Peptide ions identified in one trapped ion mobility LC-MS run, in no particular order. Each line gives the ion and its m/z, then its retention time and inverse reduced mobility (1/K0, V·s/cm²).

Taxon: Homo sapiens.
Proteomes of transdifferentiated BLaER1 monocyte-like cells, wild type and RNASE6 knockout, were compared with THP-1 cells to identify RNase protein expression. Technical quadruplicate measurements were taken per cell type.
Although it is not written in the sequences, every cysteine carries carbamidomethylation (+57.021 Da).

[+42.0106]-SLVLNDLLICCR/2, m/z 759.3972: 92.3 min, 1/K0 1.034
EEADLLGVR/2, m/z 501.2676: 39.2 min, 1/K0 0.836
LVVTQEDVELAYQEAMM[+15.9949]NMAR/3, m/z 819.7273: 88.5 min, 1/K0 1.031
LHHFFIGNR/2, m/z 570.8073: 2.9 min, 1/K0 0.886
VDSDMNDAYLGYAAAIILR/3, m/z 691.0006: 90.8 min, 1/K0 0.955
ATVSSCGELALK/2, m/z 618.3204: 30.2 min, 1/K0 0.919
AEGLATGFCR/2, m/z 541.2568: 29.8 min, 1/K0 0.848
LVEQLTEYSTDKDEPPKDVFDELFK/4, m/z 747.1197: 82.5 min, 1/K0 0.899
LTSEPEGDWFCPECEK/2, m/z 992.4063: 61.4 min, 1/K0 1.124
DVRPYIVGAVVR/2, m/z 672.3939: 53.5 min, 1/K0 0.957
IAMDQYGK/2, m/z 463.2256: 17.3 min, 1/K0 0.783
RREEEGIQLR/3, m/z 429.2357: 9.1 min, 1/K0 0.755
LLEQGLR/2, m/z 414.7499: 21.7 min, 1/K0 0.750
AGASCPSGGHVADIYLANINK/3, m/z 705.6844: 51.2 min, 1/K0 0.884
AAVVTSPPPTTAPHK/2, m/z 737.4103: 15.2 min, 1/K0 0.996
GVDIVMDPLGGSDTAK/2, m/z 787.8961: 67.5 min, 1/K0 1.006
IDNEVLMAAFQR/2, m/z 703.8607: 72.6 min, 1/K0 0.962
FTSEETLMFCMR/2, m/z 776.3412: 70.4 min, 1/K0 0.996
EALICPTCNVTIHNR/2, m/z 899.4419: 38.1 min, 1/K0 1.083
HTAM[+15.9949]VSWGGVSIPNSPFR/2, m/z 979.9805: 70.5 min, 1/K0 1.141
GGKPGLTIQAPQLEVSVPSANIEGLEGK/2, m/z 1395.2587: 77.8 min, 1/K0 1.387
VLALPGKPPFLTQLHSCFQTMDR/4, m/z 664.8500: 78.8 min, 1/K0 0.951
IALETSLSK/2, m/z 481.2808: 34.1 min, 1/K0 0.815
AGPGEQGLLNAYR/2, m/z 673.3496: 43.8 min, 1/K0 0.953
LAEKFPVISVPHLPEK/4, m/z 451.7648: 65.9 min, 1/K0 0.808
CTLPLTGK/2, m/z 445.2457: 24.5 min, 1/K0 0.809
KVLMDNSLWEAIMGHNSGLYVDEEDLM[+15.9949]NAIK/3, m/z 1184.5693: 95.1 min, 1/K0 1.375
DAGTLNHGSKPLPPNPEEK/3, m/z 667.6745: 18.2 min, 1/K0 0.866
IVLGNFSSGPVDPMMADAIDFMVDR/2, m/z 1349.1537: 95.0 min, 1/K0 1.370
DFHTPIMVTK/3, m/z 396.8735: 42.3 min, 1/K0 0.703
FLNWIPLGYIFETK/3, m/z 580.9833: 94.8 min, 1/K0 0.857
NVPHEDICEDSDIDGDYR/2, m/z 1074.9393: 37.0 min, 1/K0 1.172
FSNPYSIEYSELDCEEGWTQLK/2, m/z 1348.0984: 82.0 min, 1/K0 1.326
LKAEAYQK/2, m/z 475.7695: 6.2 min, 1/K0 0.835